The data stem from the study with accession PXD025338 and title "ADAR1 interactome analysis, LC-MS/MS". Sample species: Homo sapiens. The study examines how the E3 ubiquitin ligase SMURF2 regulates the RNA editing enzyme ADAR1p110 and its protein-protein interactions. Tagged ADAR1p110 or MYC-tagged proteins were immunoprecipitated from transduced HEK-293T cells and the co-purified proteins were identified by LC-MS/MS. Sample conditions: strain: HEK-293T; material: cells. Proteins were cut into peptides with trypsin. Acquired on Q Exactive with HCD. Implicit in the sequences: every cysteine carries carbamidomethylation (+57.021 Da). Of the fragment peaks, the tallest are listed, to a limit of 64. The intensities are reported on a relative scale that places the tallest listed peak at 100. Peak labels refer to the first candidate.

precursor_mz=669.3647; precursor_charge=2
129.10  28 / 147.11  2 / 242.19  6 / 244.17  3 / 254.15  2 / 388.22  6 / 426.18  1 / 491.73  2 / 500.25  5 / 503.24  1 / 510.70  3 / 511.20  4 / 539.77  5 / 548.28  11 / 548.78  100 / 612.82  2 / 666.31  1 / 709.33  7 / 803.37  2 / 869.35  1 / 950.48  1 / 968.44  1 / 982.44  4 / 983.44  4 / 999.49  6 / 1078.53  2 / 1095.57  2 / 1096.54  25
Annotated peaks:
147.11: y1
388.22: y4
503.24: y5
666.31: y6
803.37: y7
999.49: y9
500.25: y9++
1096.54: y10
548.78: y10++
612.82: y11++
242.19: b2
129.10: y1-H2O
1078.53: y10-H2O
539.77: y10-H2O++
709.33: int PPVHYN[Deamidated]
Proposed sequence: LKPPVHYN[Deamidated]GPSK
How sure: very strong
Modified residues: deamidation on N8 | Chemical formula: C62H96N16O17 | Calculated monoisotopic mass: 1336.7139 Da | Mass error: +0.7 ppm | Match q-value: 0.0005 | From protein: Double-stranded RNA-specific adenosine deaminase (ADAR, P55265) | Taxon: Homo sapiens | Measured neutral mass: 1336.715 Da | Order not fixed by the main ion series: P4-V5, G9-S11